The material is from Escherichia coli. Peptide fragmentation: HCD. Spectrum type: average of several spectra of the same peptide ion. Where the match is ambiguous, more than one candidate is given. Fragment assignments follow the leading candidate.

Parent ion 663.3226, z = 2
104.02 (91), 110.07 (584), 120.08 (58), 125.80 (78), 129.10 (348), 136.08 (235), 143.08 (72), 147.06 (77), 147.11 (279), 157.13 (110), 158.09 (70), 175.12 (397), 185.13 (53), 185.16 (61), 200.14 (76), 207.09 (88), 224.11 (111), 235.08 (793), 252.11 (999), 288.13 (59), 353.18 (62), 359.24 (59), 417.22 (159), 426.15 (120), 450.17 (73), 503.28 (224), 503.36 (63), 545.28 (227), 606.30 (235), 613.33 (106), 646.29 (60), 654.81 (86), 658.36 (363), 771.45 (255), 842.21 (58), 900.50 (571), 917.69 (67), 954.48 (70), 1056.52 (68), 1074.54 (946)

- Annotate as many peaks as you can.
  175.12 is y1 +R; 417.22 is y4 +GNA; 545.28 is y5 +Q; 658.36 is y6 +L; 771.45 is y7 +I; 900.50 is y8 +E; 1074.54 is y9 +C[Propionamide]; 606.30 is y10++ +H; 252.11 is b2 +NH; 426.15 is b3 +C[Propionamide]; 158.09 is y1-NH3; 1056.52 is y9-H2O; 235.08 is b2-NH3; 224.11 is a2; 654.81 is parent-NH3++; 110.07 is imm H

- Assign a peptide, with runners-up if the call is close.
  1. NHC[Propionamide]EILQGNAR (very high)

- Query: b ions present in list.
  b2 and b3.

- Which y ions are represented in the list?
  y1, y4, y5, y6, y7, y8, y9 and y10.